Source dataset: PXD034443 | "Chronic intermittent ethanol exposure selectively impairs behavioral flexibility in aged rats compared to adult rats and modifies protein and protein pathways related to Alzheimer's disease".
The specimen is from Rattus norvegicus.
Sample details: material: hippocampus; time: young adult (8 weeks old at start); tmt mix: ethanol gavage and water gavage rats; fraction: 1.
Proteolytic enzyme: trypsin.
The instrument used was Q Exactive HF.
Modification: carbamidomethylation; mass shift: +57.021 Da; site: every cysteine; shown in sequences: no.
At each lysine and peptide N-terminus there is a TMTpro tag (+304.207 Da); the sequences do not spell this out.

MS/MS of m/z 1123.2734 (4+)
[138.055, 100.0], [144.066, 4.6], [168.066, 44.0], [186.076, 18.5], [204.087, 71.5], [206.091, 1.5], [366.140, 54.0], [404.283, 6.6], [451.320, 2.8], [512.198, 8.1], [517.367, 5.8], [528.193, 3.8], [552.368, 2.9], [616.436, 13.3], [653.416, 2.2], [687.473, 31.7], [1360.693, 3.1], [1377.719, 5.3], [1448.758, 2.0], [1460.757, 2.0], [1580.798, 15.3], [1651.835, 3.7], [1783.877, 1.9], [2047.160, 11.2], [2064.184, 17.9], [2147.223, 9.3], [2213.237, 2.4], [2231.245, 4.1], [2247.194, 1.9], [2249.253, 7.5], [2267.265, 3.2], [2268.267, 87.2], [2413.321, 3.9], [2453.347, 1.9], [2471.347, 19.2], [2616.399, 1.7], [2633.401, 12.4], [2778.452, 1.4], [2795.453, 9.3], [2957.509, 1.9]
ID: VLVAPPSEEANTTK plus an N-glycan near 2426 Da; its composition is open
Probability: 90%
Marked peaks: 138.06 = HexNAc fragment | 144.07 = HexNAc fragment | 168.07 = HexNAc-2H2O | 186.08 = HexNAc-H2O | 204.09 = HexNAc | 366.14 = HexHexNAc | 404.28 = b1 | 451.32 = y1 | 512.20 = HexHexNAcFuc | 517.37 = b2 | 528.19 = Hex2HexNAc | 552.37 = y2 | 616.44 = b3 | 653.42 = y3 | 687.47 = b4 | 1360.69 = y10-NH3 | 1377.72 = y10 | 1448.76 = y11 | 2064.18 = Y0 | 2267.27 = Y1 | 2413.32 = Y1+Fuc | 2616.40 = Y2+Fuc